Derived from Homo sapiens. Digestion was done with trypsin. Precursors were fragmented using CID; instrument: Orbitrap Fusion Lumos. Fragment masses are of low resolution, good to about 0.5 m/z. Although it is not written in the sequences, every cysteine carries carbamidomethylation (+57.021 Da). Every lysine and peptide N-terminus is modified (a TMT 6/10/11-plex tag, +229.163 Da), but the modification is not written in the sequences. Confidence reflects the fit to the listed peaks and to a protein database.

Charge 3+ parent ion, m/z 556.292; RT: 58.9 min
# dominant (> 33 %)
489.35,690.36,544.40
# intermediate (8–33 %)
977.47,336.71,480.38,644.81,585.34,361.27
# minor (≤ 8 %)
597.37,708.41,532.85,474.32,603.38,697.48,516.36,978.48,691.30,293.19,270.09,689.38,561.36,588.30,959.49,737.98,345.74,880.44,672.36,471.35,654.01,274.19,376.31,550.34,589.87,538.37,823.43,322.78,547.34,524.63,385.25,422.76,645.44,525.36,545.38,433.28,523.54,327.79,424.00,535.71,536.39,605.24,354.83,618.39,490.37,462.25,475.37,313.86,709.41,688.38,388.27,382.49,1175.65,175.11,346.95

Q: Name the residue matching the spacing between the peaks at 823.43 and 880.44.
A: The interval measures 57.01 and matches glycine (G), residue mass 57.02.

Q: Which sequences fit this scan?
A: ASQSSPGDFSISVR
Confidence: 0.99
Competing matches: none found

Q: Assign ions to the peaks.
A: y2 at 274.19; y3 at 361.27; y4 at 474.32; y5 at 561.36; y6 at 708.41; y7 at 823.43; y8 at 880.44; y9 at 977.47; y9++ at 489.35; y10++ at 532.85; b2 at 388.27; b3 at 516.36; b4 at 603.38; b5 at 690.36; b7++ at 422.76; b8 at 959.49; b10++ at 597.37; b11++ at 654.01; b12++ at 697.48; b4-H2O at 585.34; b5-H2O at 672.36; b5-H2O++ at 336.71; b8-H2O++ at 471.35; b10-H2O++ at 588.30; b11-H2O++ at 644.81; b13-H2O++ at 737.98; b8++ or y9-H2O++ at 480.38; precursor-H2O+++ at 550.34; y4 13C at 475.37; b5 13C at 691.30; y6 13C at 709.41; y9 13C at 978.48

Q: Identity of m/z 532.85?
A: m/z 532.85 represents y10++, namely the last 10 residues (SPGDFSISVR), charge 2+.

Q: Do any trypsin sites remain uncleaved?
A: There are none.

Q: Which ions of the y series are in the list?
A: y2, y3, y4, y5, y6, y7, y8, y9 and y10.

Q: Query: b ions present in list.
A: b2, b3, b4, b5, b7, b8, b10, b11 and b12.